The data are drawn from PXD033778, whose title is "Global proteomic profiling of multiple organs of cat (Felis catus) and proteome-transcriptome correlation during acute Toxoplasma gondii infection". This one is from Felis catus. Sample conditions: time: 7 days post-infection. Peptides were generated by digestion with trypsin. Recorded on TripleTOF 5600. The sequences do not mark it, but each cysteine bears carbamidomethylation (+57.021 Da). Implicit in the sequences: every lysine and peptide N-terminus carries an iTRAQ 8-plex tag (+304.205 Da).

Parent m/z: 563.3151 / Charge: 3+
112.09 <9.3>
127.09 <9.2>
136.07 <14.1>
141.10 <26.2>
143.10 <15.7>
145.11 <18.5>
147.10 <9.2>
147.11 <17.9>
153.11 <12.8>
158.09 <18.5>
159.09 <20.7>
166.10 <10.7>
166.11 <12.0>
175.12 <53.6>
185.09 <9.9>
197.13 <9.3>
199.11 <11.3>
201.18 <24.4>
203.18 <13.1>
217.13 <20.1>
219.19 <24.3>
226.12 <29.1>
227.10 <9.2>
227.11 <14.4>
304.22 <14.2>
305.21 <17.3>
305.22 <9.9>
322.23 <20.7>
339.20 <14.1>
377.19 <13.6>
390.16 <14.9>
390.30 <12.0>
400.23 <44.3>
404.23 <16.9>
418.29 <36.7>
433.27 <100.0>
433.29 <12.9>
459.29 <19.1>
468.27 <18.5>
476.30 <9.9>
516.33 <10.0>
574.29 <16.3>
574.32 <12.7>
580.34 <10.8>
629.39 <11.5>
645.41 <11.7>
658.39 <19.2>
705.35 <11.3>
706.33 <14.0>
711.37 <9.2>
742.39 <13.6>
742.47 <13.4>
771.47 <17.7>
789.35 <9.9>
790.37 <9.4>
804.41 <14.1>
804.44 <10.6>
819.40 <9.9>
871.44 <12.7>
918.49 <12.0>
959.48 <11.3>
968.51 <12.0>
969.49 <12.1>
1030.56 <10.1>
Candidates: {"QPQLIVMGNLDR": "high"}
Bond coverage: 6 of 11
From protein: Cadherin domain-containing protein (PCDH1, A0ABI8AH08)
Location: 229-240
Ion assignments:
112.09 <9.3> = imm. R-NH3
127.09 <9.2> = none
136.07 <14.1> = none
141.10 <26.2> = none
143.10 <15.7> = none
145.11 <18.5> = none
147.10 <9.2> = none
147.11 <17.9> = none
153.11 <12.8> = none
158.09 <18.5> = y1-NH3+
159.09 <20.7> = none
166.10 <10.7> = none
166.11 <12.0> = none
175.12 <53.6> = y1+
185.09 <9.9> = none
197.13 <9.3> = none
199.11 <11.3> = none
201.18 <24.4> = none
203.18 <13.1> = none
217.13 <20.1> = none
219.19 <24.3> = none
226.12 <29.1> = none
227.10 <9.2> = none
227.11 <14.4> = none
304.22 <14.2> = none
305.21 <17.3> = none
305.22 <9.9> = none
322.23 <20.7> = none
339.20 <14.1> = int PQL
377.19 <13.6> = none
390.16 <14.9> = none
390.30 <12.0> = none
400.23 <44.3> = none
404.23 <16.9> = none
418.29 <36.7> = none
433.27 <100.0> = b1+
433.29 <12.9> = none
459.29 <19.1> = none
468.27 <18.5> = none
476.30 <9.9> = none
516.33 <10.0> = none
574.29 <16.3> = y5+
574.32 <12.7> = none
580.34 <10.8> = none
629.39 <11.5> = none
645.41 <11.7> = none
658.39 <19.2> = b3+
705.35 <11.3> = none
706.33 <14.0> = none
711.37 <9.2> = none
742.39 <13.6> = none
742.47 <13.4> = none
771.47 <17.7> = b4+
789.35 <9.9> = none
790.37 <9.4> = none
804.41 <14.1> = y7+
804.44 <10.6> = none
819.40 <9.9> = none
871.44 <12.7> = none
918.49 <12.0> = none
959.48 <11.3> = none
968.51 <12.0> = none
969.49 <12.1> = none
1030.56 <10.1> = y9+